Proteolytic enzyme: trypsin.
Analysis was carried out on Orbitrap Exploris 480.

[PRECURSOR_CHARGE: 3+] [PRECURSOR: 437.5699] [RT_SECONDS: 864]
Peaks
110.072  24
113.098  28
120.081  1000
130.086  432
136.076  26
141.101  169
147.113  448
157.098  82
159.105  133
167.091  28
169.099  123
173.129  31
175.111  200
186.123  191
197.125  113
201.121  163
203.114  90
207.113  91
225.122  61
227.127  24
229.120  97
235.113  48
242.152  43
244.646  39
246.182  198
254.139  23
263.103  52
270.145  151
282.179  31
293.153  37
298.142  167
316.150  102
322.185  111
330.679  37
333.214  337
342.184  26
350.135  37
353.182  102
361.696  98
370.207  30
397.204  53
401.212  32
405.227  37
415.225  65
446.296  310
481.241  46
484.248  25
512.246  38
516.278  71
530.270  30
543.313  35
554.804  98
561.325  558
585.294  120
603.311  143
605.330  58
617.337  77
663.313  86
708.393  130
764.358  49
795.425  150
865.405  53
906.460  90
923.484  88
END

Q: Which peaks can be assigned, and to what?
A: 147.113: y1+ +K | 246.182: y2+ +V | 333.214: y3+ +S | 446.296: y4+ +L | 561.325: y5+ +D | 708.393: y6+ +F | 795.425: y7+ +S | 923.484: y8+ +Q | 554.804: y9++ +K[Carbamidomethyl] | 605.330: y10++ +T | 516.278: b4+ | 603.311: b5+ +S | 865.405: b7+ +FD | 130.086: y1-NH3+ | 543.313: y5-H2O+ | 906.460: y8-NH3+ | 370.207: b3-H2O+ | 585.294: b5-H2O+ | 293.153: b5-H2O++ | 481.241: b8-NH3++ | 175.111: a2+ | 229.120: internal DL | 263.103: internal FD | 298.142: internal DLS-H2O | 316.150: internal DLS | 350.135: internal SFD | 401.212: internal K[Carbamidomethyl]QS | 120.081: immonium F

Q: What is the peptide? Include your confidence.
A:
* TTK[Carbamidomethyl]QSFDLSVK (0.85)
* something else (0.15)